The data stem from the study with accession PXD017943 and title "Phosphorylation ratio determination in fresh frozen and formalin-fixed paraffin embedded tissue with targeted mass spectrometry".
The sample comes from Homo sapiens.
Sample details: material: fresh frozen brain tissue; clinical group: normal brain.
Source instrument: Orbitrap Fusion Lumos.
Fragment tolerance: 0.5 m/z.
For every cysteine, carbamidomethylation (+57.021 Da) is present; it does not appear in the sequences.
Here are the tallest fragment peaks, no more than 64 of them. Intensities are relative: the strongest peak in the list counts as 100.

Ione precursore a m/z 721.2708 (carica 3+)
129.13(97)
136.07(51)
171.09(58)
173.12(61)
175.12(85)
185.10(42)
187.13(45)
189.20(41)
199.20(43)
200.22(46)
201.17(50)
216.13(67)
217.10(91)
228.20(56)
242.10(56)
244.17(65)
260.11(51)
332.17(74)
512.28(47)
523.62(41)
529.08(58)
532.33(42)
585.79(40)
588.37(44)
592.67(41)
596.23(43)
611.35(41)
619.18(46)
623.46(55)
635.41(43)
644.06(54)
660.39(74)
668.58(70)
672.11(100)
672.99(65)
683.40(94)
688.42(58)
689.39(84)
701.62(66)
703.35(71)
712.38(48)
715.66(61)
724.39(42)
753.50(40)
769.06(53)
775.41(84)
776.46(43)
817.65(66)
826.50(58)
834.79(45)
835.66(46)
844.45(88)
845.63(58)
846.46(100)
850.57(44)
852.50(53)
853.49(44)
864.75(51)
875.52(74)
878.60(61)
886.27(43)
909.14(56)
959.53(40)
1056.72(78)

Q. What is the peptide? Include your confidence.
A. TDDVS(+79.97)EKT(+79.97)S(+79.97)LADQEEVR 95%

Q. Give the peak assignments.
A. 175.12 (y1) | 189.20 (a2) | 217.10 (b2) | 332.17 (b3) | 532.33 (y4) | 660.39 (y5) | 775.41 (y6) | 776.46 (y6 isotope) | 846.46 (y7) | 959.53 (y8)